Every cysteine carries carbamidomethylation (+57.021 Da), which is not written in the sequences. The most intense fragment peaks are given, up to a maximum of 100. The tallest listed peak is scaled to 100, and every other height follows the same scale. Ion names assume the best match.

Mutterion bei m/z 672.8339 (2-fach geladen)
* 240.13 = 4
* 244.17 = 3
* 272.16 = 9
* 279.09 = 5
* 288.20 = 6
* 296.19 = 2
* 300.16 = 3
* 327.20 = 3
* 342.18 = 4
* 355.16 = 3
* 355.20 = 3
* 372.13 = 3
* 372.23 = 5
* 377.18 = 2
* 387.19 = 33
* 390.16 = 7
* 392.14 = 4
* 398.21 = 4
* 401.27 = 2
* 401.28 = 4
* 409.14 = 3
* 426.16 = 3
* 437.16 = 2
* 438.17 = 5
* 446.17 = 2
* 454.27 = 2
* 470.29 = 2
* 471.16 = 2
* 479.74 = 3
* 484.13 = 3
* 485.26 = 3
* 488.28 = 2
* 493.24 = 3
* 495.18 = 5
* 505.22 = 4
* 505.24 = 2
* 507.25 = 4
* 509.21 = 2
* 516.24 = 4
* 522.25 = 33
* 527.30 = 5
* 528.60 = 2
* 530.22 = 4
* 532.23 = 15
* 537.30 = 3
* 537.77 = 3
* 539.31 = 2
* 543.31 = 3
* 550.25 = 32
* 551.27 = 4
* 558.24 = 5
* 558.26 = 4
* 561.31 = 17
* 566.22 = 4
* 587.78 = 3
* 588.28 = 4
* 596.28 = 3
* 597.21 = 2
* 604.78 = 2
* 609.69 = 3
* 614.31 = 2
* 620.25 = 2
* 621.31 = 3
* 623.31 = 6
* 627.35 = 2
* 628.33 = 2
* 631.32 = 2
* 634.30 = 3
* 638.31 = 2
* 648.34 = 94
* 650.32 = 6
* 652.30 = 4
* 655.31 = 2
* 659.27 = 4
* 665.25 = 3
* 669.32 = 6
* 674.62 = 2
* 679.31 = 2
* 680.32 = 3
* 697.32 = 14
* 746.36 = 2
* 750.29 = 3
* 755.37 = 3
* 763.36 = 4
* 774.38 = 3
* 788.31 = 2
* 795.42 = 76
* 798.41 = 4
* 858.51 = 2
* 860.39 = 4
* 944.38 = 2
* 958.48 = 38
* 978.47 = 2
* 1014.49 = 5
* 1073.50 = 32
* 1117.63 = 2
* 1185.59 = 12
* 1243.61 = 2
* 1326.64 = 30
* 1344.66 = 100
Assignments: [(288.20, "y2+ +LR"), (401.28, "y3+ +L"), (561.31, "y4+ +C"), (648.34, "y5+ +S"), (795.42, "y6+ +F"), (398.21, "y6++"), (958.48, "y7+ +Y"), (479.74, "y7++"), (1073.50, "y8+ +D"), (1243.61, "y10+ +GL"), (272.16, "b3+ +TGL"), (387.19, "b4+ +D"), (550.25, "b5+ +Y"), (697.32, "b6+ +F"), (944.38, "b8+ +SC"), (631.32, "y5-NH3+"), (532.23, "b5-H2O+"), (679.31, "b6-H2O+"), (244.17, "a3+"), (522.25, "a5+"), (669.32, "a6+"), (1344.66, "prec+")]
Likeliest peptide: TGLDYFSCLLR (0.99)
Modifications: only the fixed ones
Chemical formula: C60H93N15O18S
Calculated monoisotopic mass: 1343.6544 Da
Precursor mass error: -0.8 ppm
Intensity explained: 65%
Precursor neutral mass: 1343.653 Da

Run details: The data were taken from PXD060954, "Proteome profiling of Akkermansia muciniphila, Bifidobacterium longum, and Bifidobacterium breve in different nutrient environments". Organism(s): Akkermansia muciniphila ATCC BAA-835. Conditions of this sample: strain: ATCC BAA-835; treatment: monoculture; medium: BHI base medium; material: cell pellet; time: 24 h. Proteins were cut into peptides with trypsin. The experiment used timsTOF Pro as its mass spectrometer.